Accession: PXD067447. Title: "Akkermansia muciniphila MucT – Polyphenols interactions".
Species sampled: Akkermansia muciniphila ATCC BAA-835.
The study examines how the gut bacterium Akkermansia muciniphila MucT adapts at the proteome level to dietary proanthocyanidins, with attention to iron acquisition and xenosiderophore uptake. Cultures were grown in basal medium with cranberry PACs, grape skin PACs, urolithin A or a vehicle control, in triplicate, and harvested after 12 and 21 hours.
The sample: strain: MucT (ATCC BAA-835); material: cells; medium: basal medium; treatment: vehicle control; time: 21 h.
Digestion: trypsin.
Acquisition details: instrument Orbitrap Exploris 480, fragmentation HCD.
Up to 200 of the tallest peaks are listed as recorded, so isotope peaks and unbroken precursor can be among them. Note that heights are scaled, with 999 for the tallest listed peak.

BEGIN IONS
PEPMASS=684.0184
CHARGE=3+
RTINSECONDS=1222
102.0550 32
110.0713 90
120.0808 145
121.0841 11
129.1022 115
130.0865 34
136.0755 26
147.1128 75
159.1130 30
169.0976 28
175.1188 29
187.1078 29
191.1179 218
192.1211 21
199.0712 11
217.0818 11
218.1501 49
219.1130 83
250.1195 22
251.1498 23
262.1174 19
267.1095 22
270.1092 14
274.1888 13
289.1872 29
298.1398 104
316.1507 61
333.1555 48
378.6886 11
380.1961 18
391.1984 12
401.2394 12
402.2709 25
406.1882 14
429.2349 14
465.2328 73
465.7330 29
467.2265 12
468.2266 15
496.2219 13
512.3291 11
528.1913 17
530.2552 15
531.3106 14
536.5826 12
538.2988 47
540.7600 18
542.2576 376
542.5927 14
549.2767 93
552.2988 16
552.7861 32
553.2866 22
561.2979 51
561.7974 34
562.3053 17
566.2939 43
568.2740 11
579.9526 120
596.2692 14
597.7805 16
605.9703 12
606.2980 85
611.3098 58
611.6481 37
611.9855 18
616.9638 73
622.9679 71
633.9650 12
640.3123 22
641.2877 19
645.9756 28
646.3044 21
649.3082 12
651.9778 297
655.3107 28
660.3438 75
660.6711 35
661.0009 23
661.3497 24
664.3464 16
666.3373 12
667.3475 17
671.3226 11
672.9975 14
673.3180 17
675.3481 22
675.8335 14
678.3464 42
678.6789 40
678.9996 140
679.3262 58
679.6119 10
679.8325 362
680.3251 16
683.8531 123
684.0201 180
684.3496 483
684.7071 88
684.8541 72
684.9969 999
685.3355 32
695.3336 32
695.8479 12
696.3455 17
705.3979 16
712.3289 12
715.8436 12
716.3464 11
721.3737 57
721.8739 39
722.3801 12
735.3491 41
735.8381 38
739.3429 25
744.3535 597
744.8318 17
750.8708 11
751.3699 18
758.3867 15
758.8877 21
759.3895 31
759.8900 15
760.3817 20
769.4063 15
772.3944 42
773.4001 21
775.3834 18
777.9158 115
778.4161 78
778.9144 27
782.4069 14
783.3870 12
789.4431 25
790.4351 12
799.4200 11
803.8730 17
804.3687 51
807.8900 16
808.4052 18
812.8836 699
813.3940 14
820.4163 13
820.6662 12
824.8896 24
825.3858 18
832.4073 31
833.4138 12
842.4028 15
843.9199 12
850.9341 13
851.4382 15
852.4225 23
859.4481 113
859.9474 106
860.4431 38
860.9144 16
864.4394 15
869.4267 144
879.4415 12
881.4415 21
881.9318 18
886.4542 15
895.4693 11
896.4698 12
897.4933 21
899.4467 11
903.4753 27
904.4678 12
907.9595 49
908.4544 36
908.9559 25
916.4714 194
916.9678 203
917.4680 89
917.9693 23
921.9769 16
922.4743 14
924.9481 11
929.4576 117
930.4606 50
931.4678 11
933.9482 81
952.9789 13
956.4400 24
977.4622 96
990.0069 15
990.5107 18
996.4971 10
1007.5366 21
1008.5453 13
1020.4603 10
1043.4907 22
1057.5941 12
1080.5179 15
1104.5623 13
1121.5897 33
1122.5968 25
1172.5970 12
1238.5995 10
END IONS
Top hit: AFNYLNRKNPGDEELAAK
Probability: 0.99
Mass error: +2.6 ppm | Explained intensity: 29% | Backbone bonds with an ion: 17 of 17 | Organism: Akkermansia muciniphila
Ions assigned:
  147.11 y1
  218.15 y2
  289.19 y3
  402.27 y4
  531.31 y5
  775.38 y7
  832.41 y8
  929.46 y9
  465.23 y9²⁺
  664.35 y12²⁺
  721.37 y13²⁺
  777.92 y14²⁺
  859.45 y15²⁺
  916.47 y16²⁺
  990.01 y17²⁺
  219.11 b2
  333.16 b3
  496.22 b4
  879.44 b7
  1007.54 b8
  1121.59 b9
  561.30 b9²⁺
  695.85 b12²⁺
  824.89 b14²⁺
  129.10 y1-H2O
  130.09 y1-NH3
  769.41 y14-NH3²⁺
  850.93 y15-NH3²⁺
  1104.56 b9-NH3
  552.79 b9-NH3²⁺
  751.37 b13-H2O²⁺
  191.12 a2
  468.23 a4
  678.35 p-NH3³⁺
  684.02 p³⁺
  270.11 internal-PGD
  391.20 internal-NYL
  512.33 internal-LNRK
  528.19 internal-PGDEE
  102.06 immonium E
  120.08 immonium F
  136.08 immonium Y
  121.08 immonium F 13C
  192.12 a2 13C
  465.73 y9²⁺ 13C
  553.29 b9-NH3²⁺ 13C
  561.80 b9²⁺ 13C
  678.68 p-NH3³⁺ 13C
  696.35 b12²⁺ 13C
  721.87 y13²⁺ 13C
  722.38 y13²⁺ 13C2
  778.42 y14²⁺ 13C
  778.91 y14²⁺ 13C2
  825.39 b14²⁺ 13C
  833.41 y8 13C
  851.44 y15-NH3²⁺ 13C
  859.95 y15²⁺ 13C
  860.44 y15²⁺ 13C2
  916.97 y16²⁺ 13C
  917.47 y16²⁺ 13C2
  917.97 y16²⁺ 13C3
  930.46 y9 13C
  931.47 y9 13C2
  990.51 y17²⁺ 13C
  1008.55 b8 13C
  1122.60 b9 13C